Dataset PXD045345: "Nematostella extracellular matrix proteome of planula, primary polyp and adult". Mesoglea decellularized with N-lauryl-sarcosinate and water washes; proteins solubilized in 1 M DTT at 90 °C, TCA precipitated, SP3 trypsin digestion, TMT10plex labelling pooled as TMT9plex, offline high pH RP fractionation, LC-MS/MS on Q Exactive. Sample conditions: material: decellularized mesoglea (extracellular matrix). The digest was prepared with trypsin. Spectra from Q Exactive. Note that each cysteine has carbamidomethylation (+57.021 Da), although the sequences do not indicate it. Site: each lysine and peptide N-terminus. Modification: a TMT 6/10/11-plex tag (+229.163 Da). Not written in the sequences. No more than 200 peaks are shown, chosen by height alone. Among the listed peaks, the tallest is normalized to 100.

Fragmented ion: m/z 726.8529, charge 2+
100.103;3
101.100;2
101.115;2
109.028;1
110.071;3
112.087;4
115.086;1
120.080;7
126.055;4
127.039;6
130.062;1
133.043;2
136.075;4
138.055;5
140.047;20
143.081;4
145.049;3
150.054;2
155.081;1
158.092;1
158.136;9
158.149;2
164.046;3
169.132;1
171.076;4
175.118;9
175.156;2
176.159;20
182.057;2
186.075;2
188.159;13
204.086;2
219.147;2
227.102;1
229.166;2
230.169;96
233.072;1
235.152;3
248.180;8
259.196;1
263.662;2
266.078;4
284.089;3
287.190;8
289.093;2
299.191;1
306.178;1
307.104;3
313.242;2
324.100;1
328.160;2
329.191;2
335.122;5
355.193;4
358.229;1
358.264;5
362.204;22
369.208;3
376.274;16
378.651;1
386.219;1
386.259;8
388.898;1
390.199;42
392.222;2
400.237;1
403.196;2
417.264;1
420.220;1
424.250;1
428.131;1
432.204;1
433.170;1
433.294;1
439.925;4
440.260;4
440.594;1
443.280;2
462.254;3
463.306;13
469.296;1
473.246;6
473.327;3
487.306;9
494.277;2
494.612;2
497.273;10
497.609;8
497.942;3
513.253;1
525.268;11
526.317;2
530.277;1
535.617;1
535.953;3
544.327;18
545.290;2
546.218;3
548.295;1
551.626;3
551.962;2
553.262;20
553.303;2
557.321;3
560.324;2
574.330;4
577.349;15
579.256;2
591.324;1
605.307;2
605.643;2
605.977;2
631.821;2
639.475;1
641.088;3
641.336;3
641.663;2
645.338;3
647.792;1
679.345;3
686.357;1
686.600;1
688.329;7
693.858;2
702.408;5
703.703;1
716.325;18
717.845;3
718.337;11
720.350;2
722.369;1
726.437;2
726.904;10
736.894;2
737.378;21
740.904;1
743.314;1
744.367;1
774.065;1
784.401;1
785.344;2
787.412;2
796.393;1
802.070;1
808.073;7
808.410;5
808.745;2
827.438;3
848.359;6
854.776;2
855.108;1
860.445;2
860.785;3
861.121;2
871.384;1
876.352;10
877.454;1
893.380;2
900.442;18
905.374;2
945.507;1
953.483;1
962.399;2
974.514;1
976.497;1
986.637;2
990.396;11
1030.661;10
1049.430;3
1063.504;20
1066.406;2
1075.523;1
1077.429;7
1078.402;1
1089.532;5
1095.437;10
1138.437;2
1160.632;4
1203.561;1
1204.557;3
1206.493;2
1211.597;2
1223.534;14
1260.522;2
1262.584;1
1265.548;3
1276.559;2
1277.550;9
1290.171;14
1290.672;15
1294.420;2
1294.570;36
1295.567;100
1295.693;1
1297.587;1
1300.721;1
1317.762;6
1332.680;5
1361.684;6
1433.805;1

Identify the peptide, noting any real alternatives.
{"CYYCNSK": "99%"}

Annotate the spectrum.
133.043 imm. C(cam); 136.075 imm. Y; 230.169 cleaved tag; 358.264 y1-H2O; 362.204 a1; 376.274 y1; 390.199 b1; 463.306 y2; 525.268 a2; 553.262 b2; 560.324 y3-NH3; 577.349 y3; 688.329 a3; 716.325 b3; 717.845 precursor-H2O++; 718.337 precursor-NH3++; 720.350 y4-NH3; 737.378 y4; 848.359 a4; 876.352 b4; 900.442 y5; 962.399 a5; 990.396 b5; 1049.430 a6; 1063.504 y6; 1077.429 b6

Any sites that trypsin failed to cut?
None present.